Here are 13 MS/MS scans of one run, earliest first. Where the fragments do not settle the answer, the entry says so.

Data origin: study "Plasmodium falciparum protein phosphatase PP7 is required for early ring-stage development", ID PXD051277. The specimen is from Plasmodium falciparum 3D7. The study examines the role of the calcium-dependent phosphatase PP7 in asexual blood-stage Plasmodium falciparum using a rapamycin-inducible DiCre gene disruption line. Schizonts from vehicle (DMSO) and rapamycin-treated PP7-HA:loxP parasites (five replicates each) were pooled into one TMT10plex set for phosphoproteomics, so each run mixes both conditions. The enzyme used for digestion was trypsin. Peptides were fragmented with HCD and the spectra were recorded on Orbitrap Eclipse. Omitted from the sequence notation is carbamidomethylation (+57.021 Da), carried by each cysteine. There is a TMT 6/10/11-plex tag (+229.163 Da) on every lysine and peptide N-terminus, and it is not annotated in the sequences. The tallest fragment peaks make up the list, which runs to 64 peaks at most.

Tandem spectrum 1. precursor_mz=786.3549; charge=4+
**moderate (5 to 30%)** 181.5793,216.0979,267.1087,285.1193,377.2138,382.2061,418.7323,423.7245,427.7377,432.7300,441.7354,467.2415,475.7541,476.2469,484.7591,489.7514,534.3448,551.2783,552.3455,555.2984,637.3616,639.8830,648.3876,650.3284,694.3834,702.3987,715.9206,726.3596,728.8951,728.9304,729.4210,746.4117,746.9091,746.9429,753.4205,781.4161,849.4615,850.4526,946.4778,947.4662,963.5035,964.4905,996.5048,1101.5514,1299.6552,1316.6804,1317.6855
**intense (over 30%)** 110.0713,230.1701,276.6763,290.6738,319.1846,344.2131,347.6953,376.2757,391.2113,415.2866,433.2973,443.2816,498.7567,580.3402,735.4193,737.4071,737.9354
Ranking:
  NVHGGSTNLGT(ph)NNST(ph)PTHN(deam)NSNTGK | 0.75
  NVHGGSTNLGT(ph)NNST(ph)PTHNN(deam)SNTGK | 0.15
From protein: Bromodomain protein 2, putative (PF3D7_1212900, Q8I5S4)
Assignments (top candidate):
m/z 110.0713: imm(H)
m/z 216.0979: TN internal
m/z 230.1701: intact tag
m/z 290.6738: b3++
m/z 319.1846: b4++
m/z 344.2131: b1
m/z 347.6953: b5++
m/z 376.2757: y1
m/z 382.2061: b6-H2O++
m/z 391.2113: b6++
m/z 415.2866: a2
m/z 432.7300: b7-H2O++
m/z 433.2973: y2
m/z 441.7354: b7++
m/z 443.2816: b2
m/z 489.7514: b8-H2O++
m/z 498.7567: b8++
m/z 534.3448: y3
m/z 551.2783: y8++
m/z 552.3455: a3
m/z 555.2984: b9++
m/z 580.3402: b3
m/z 637.3616: b4
m/z 648.3876: y4
m/z 650.3284: y10++
m/z 694.3834: b5
m/z 735.4193: y5
m/z 753.4205: a6
m/z 781.4161: b6
m/z 849.4615: y6
m/z 946.4778: y7-H2O
m/z 947.4662: y7-NH3
m/z 964.4905: y7
m/z 996.5048: b8
m/z 1101.5514: y8
m/z 1299.6552: y10

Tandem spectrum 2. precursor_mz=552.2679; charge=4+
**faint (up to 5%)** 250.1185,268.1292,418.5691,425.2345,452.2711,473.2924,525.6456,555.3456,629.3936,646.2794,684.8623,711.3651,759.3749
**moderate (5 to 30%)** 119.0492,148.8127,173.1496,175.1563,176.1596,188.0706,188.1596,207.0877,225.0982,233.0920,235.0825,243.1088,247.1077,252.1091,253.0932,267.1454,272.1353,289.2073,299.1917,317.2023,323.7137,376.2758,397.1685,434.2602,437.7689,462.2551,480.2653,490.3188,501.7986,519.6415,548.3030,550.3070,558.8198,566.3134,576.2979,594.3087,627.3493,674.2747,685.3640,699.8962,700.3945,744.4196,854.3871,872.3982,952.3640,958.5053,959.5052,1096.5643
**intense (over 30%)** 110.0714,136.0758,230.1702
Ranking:
  S(ph)YNYDHNQIDRNK picked at isotope +1 | 0.98
Matched intensity: 66%
From protein: Uncharacterized protein (PF3D7_1308000, C0H5A5)
Assignments:
m/z 110.0714: imm(H)
m/z 136.0758: imm(Y)
m/z 225.0982: DH-CO internal
m/z 230.1702: intact tag
m/z 243.1088: NQ internal
m/z 252.1091: HN internal
m/z 253.0932: DH internal
m/z 272.1353: DR internal
m/z 323.7137: y3++
m/z 376.2758: y1
m/z 397.1685: b1
m/z 418.5691: y8+++
m/z 437.7689: y5++
m/z 462.2551: b2-H3PO4
m/z 473.2924: y2-NH3
m/z 490.3188: y2
m/z 501.7986: y6++
m/z 550.3070: y7-NH3++
m/z 558.8198: y7++
m/z 576.2979: b3-H3PO4
m/z 627.3493: y8++
m/z 629.3936: y3-NH3
m/z 646.2794: a3
m/z 674.2747: b3
m/z 684.8623: y9++
m/z 685.3640: y9++ iso1
m/z 744.4196: y4-NH3
m/z 854.3871: b5-H3PO4
m/z 952.3640: b5

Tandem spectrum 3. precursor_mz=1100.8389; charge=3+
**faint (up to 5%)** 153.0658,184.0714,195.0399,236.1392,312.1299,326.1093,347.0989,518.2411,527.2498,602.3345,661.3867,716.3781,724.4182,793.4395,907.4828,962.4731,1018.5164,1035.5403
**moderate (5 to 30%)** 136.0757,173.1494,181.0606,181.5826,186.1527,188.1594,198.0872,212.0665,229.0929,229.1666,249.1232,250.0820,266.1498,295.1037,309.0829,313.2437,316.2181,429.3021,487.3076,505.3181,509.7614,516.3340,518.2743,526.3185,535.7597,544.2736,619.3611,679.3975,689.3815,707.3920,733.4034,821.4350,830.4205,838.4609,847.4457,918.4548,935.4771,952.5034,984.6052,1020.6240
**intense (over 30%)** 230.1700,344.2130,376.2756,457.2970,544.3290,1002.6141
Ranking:
  NISYNNM(ox)NLTDENNNNNNDNNNEK | 0.90
Matched intensity: 62%
From protein: Uncharacterized protein (PF3D7_0307700, O97255)
Assignments:
m/z 136.0757: imm(Y)
m/z 229.0929: NN internal
m/z 230.1700: intact tag
m/z 316.2181: a1
m/z 344.2130: b1
m/z 376.2756: y1
m/z 429.3021: a2
m/z 457.2970: b2
m/z 487.3076: y2-H2O
m/z 505.3181: y2
m/z 516.3340: a3
m/z 526.3185: b3-H2O
m/z 544.3290: b3
m/z 602.3345: y3-NH3
m/z 619.3611: y3
m/z 679.3975: a4
m/z 689.3815: b4-H2O
m/z 707.3920: b4
m/z 716.3781: y4-NH3
m/z 733.4034: y4
m/z 793.4395: a5
m/z 821.4350: b5
m/z 830.4205: y5-NH3
m/z 847.4457: y5
m/z 907.4828: a6
m/z 918.4548: b6-NH3
m/z 935.4771: b6
m/z 962.4731: y6
m/z 1018.5164: b7-CH4SO

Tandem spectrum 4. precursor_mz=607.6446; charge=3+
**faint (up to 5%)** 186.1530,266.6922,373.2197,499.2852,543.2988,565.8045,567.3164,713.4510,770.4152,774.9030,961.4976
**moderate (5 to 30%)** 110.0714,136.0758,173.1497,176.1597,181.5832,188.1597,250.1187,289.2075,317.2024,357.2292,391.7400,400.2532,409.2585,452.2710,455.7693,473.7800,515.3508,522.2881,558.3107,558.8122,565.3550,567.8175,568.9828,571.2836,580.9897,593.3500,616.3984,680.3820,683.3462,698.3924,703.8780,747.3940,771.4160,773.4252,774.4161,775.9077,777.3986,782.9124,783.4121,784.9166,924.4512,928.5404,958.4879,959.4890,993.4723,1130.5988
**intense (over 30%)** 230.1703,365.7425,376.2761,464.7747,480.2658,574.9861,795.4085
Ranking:
  SYLS(ph)N(deam)ESPTRK | 0.80
Assignments:
m/z 136.0758: imm(Y)
m/z 230.1703: intact tag
m/z 266.6922: y2++
m/z 289.2075: a1
m/z 317.2024: b1
m/z 357.2292: y4-NH3++
m/z 365.7425: y4++
m/z 376.2761: y1
m/z 400.2532: y5-H2O++
m/z 409.2585: y5++
m/z 452.2710: a2
m/z 464.7747: y6-H2O++
m/z 473.7800: y6++
m/z 480.2658: b2
m/z 515.3508: y2-NH3
m/z 522.2881: y7-H2O++
m/z 565.3550: a3
m/z 565.8045: y8-H3PO4++
m/z 574.9861: parent-H3PO4+++
m/z 593.3500: b3
m/z 616.3984: y3-NH3
m/z 703.8780: y10-H3PO4++
m/z 713.4510: y4-NH3
m/z 777.3986: b5-H3PO4
m/z 928.5404: y6-H2O
m/z 993.4723: b7-H3PO4
m/z 1130.5988: y8-H3PO4

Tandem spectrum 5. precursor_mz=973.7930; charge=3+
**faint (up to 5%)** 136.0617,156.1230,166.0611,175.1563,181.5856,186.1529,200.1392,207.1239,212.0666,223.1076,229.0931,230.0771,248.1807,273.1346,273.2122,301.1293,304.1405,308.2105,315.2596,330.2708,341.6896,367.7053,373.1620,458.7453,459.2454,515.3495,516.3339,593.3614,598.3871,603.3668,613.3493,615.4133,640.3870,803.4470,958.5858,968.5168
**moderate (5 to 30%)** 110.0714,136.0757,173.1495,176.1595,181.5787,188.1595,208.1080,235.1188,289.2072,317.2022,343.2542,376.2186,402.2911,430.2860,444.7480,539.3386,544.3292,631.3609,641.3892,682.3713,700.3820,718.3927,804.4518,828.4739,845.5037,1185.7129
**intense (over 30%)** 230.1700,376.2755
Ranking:
  SINSSPHY(ph)EDDDNLITEM(ox)RK picked at isotope +1 | 0.40
  SINSSPHYEDDDNLIT(ph)EM(ox)RK picked at isotope +1 | 0.25
  SINSS(ph)PHYEDDDNLITEM(ox)RK picked at isotope +1 | 0.15
Assignments (top candidate):
m/z 110.0714: imm(H)
m/z 136.0757: imm(Y)
m/z 230.1700: intact tag
m/z 289.2072: a1
m/z 317.2022: b1
m/z 376.2755: y1
m/z 402.2911: a2
m/z 430.2860: b2
m/z 515.3495: y2-NH3
m/z 516.3339: a3
m/z 544.3292: b3
m/z 603.3668: a4
m/z 613.3493: b4-H2O
m/z 615.4133: y3-CH4SO
m/z 631.3609: b4
m/z 700.3820: b5-H2O
m/z 718.3927: b5
m/z 845.5037: y5-CH4SO
m/z 958.5858: y6-CH4SO
m/z 1185.7129: y8-CH4SO

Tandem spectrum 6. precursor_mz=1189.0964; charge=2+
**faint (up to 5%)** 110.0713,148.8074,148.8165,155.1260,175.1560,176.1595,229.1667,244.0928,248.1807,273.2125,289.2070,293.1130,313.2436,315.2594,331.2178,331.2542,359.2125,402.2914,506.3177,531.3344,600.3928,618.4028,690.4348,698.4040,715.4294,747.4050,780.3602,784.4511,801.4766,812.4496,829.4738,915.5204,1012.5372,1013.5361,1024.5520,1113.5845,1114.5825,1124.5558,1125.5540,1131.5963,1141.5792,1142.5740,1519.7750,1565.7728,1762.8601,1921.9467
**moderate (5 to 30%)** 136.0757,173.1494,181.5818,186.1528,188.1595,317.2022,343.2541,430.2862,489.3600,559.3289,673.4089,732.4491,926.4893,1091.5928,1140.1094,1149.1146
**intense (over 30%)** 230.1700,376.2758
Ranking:
  SLERNNS(ph)EIYENELK picked at isotope +1 | 0.85
  SLERNNSEIY(ph)ENELK picked at isotope +1 | 0.15
Matched intensity: 59%
From protein: Uncharacterized protein (PF3D7_0825000, C0H4X7)
Assignments (top candidate):
m/z 136.0757: imm(Y)
m/z 230.1700: intact tag
m/z 289.2070: a1
m/z 317.2022: b1
m/z 376.2758: y1
m/z 402.2914: a2
m/z 430.2862: b2
m/z 489.3600: y2
m/z 531.3344: a3
m/z 559.3289: b3
m/z 600.3928: y3-H2O
m/z 618.4028: y3
m/z 698.4040: b4-NH3
m/z 715.4294: b4
m/z 732.4491: y4
m/z 801.4766: a5
m/z 812.4496: b5-NH3
m/z 829.4738: b5
m/z 926.4893: b6-NH3
m/z 1012.5372: b7-H3PO4
m/z 1013.5361: b7-H3PO4 iso1
m/z 1024.5520: y6
m/z 1141.5792: b8-H3PO4
m/z 1142.5740: b8-H3PO4 iso1

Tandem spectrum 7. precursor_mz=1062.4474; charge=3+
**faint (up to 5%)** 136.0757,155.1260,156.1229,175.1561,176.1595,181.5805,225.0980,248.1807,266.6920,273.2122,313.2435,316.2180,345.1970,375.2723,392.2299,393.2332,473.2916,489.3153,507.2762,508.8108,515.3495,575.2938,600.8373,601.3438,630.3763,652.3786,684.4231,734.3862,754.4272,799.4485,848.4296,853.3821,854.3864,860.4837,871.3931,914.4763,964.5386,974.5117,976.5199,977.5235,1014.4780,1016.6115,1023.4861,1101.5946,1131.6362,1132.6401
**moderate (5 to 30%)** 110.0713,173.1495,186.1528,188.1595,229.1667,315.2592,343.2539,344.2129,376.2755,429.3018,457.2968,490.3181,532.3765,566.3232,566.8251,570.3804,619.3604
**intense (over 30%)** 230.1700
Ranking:
  INSKDDIS(ph)SSS(ph)S(ph)CEENDENK | 0.10
  INSKDDIS(ph)SS(ph)S(ph)SCEENDENK | 0.10
  INSKDDIS(ph)S(ph)SSS(ph)CEENDENK | 0.10
  INSKDDIS(ph)S(ph)SS(ph)SCEENDENK | 0.10
Assignments (top candidate):
m/z 230.1700: intact tag
m/z 315.2592: a1
m/z 343.2539: b1
m/z 376.2755: y1
m/z 429.3018: a2
m/z 457.2968: b2
m/z 473.2916: y2-NH3
m/z 490.3181: y2
m/z 508.8108: b5++
m/z 566.3232: b6++
m/z 566.8251: b6++ iso1
m/z 601.3438: y3-H2O
m/z 619.3604: y3
m/z 734.3862: y4
m/z 848.4296: y5
m/z 1016.6115: b5
m/z 1131.6362: b6

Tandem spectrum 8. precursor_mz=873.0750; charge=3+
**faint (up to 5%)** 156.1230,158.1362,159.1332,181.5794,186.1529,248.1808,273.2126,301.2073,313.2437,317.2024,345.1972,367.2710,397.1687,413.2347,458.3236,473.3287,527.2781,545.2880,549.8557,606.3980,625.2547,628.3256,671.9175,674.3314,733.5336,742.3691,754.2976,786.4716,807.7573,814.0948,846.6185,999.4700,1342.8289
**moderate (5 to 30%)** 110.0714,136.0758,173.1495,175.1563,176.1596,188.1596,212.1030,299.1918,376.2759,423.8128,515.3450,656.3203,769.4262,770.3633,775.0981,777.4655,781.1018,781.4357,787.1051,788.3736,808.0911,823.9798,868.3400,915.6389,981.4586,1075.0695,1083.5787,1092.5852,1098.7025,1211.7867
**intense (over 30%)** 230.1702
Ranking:
  S(ph)NNENPNMLS(ph)NS(ph)LKK | 0.95
Matched intensity: 42%
From protein: CCAAT-box DNA binding protein subunit B (PF3D7_0618000, C6KT20)
Assignments:
m/z 230.1702: intact tag
m/z 367.2710: y2++
m/z 376.2759: y1
m/z 397.1687: b1
m/z 413.2347: b2-H3PO4
m/z 423.8128: y3++
m/z 458.3236: y4-H3PO4++
m/z 515.3450: y5-H3PO4++
m/z 527.2781: b3-H3PO4
m/z 625.2547: b3
m/z 656.3203: b4-H3PO4
m/z 733.5336: y2
m/z 754.2976: b4
m/z 770.3633: b5-H3PO4
m/z 846.6185: y3
m/z 868.3400: b5
m/z 915.6389: y4-H3PO4
m/z 981.4586: b7-H3PO4

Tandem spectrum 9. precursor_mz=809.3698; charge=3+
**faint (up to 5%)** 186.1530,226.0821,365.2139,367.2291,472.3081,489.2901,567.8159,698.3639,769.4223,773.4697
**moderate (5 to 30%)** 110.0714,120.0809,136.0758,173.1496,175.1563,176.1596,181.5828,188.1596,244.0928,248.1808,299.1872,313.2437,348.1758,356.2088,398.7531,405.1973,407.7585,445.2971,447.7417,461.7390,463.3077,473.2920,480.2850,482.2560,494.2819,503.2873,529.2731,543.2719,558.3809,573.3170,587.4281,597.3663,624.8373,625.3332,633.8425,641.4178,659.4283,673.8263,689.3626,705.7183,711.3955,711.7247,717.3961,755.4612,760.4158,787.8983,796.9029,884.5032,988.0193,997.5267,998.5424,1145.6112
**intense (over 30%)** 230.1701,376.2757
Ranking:
  QRT(ph)NIYFNENT(ph)LS(ph)K | 0.90
Matched intensity: 47%
From protein: Uncharacterized protein (PF3D7_1359900, A0A5K1K916)
Assignments:
m/z 120.0809: imm(F)
m/z 136.0758: imm(Y)
m/z 230.1701: intact tag
m/z 299.1872: b3-H3PO4++
m/z 348.1758: b3++
m/z 356.2088: b4-H3PO4++
m/z 376.2757: y1
m/z 405.1973: b4++
m/z 445.2971: y2-H3PO4
m/z 461.7390: b5++
m/z 494.2819: b6-H3PO4++
m/z 543.2719: y2
m/z 558.3809: y3-H3PO4
m/z 567.8159: b7-H3PO4++
m/z 597.3663: b3-H3PO4
m/z 624.8373: b8-H3PO4++
m/z 625.3332: b8-H3PO4++ iso1
m/z 673.8263: b8++
m/z 689.3626: b9-H3PO4++

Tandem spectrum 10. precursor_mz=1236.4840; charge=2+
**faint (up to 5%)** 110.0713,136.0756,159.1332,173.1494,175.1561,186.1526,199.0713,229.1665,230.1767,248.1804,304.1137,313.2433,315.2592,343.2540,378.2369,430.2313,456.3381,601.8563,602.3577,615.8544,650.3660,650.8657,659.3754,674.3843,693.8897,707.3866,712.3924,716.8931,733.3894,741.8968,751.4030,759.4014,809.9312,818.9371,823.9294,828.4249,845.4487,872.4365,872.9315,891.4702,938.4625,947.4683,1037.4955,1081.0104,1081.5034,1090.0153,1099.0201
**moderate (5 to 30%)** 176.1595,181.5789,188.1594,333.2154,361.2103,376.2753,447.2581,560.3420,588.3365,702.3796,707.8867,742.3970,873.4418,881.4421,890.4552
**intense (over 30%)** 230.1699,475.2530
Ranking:
  MNLNGNKS(ph)NS(ph)YDNSES(ph) | 0.35
  MNLNGNKS(ph)NS(ph)YDNS(ph)ES | 0.15
  MNLNGNKS(ph)NSY(ph)DNSES(ph) | 0.15
  MNLNGNKS(ph)NSYDNS(ph)ES(ph) | 0.10
Assignments (top candidate):
m/z 136.0756: imm(Y)
m/z 230.1699: intact tag
m/z 304.1137: y3-H3PO4
m/z 333.2154: a1
m/z 361.2103: b1
m/z 447.2581: a2
m/z 475.2530: b2
m/z 560.3420: a3
m/z 588.3365: b3
m/z 650.3660: b8-H3PO4++
m/z 650.8657: b8-H3PO4++ iso1
m/z 674.3843: a4
m/z 702.3796: b4
m/z 707.3866: b9-H3PO4++
m/z 707.8867: b9-H3PO4++ iso1
m/z 759.4014: b5
m/z 845.4487: a6
m/z 873.4418: b6

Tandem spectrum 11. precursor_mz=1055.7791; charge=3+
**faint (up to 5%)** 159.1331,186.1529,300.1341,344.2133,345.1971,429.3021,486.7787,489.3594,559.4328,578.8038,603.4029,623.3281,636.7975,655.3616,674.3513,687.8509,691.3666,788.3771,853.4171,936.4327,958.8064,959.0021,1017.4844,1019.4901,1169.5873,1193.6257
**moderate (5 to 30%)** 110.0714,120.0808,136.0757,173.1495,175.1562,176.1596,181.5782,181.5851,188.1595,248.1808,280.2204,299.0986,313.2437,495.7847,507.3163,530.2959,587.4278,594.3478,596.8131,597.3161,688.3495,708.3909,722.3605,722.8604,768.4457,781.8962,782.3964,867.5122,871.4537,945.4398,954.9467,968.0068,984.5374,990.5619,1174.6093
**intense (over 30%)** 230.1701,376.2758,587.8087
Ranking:
  KEDNNDLPS(ph)VM(ox)T(ph)CT(ph)NY(ph)LK | 0.40
Assignments:
m/z 136.0757: imm(Y)
m/z 230.1701: intact tag
m/z 376.2758: y1
m/z 489.3594: y2
m/z 530.2959: b5++
m/z 559.4328: a1
m/z 578.8038: b6-H2O++
m/z 587.4278: b1
m/z 587.8087: b6++
m/z 1174.6093: b6

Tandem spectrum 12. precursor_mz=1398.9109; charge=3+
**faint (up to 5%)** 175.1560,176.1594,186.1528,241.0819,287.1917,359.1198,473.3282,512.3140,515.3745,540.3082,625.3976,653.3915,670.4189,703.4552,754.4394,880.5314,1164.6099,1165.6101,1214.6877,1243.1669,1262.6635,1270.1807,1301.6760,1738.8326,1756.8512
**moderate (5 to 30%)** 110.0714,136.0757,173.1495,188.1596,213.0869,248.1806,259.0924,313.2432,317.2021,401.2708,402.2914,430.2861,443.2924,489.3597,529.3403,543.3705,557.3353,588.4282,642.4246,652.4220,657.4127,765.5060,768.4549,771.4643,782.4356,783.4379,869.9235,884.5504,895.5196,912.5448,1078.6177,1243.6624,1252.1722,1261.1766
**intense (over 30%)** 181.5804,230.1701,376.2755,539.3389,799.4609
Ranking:
  SIINNNNDNNNEDDDDNDM(ox)LS(ph)VMYS(ph)NDDVIK picked at isotope +1 | 0.70
  SIINNNNDNNNEDDDDNDM(ox)LSVMY(ph)S(ph)NDDVIK picked at isotope +1 | 0.10
Assignments (top candidate):
m/z 136.0757: imm(Y)
m/z 230.1701: intact tag
m/z 317.2021: b1
m/z 359.1198: NED internal
m/z 376.2755: y1
m/z 402.2914: a2
m/z 430.2861: b2
m/z 489.3597: y2
m/z 515.3745: a3
m/z 543.3705: b3
m/z 588.4282: y3
m/z 657.4127: b4
m/z 703.4552: y4
m/z 1164.6099: y8-H3PO4
m/z 1165.6101: y8-H3PO4 iso1

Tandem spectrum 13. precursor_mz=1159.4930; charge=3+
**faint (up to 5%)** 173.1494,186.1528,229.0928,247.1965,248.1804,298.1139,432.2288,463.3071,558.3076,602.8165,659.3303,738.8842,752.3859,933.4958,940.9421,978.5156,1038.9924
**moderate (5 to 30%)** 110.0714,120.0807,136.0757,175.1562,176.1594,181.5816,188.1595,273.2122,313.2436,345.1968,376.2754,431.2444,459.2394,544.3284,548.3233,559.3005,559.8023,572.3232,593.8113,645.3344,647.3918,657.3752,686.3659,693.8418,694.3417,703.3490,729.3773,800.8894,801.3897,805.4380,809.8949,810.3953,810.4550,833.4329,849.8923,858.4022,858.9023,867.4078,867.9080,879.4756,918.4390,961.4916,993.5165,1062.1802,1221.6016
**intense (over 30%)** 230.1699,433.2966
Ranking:
  DNINFQRS(ph)MS(ph)VDDFVNNNS(ph)YVDGK | 0.95
Matched intensity: 62%
From protein: Inner membrane complex protein 1f, putative (PF3D7_1351700, A0A5K1K988)
Assignments:
m/z 120.0807: imm(F)
m/z 136.0757: imm(Y)
m/z 229.0928: NN internal
m/z 230.1699: intact tag
m/z 345.1968: b1
m/z 376.2754: y1
m/z 431.2444: a2
m/z 433.2966: y2
m/z 459.2394: b2
m/z 544.3284: a3
m/z 548.3233: y3
m/z 559.3005: b7++
m/z 559.8023: b7++ iso1
m/z 572.3232: b3
m/z 593.8113: b8-H3PO4++
m/z 647.3918: y4
m/z 659.3303: b9-H3PO4++
m/z 686.3659: b4
m/z 805.4380: a5
m/z 810.4550: y5
m/z 833.4329: b5
m/z 879.4756: y6-H3PO4
m/z 933.4958: a6
m/z 961.4916: b6
m/z 993.5165: y7-H3PO4
m/z 1221.6016: y9-H3PO4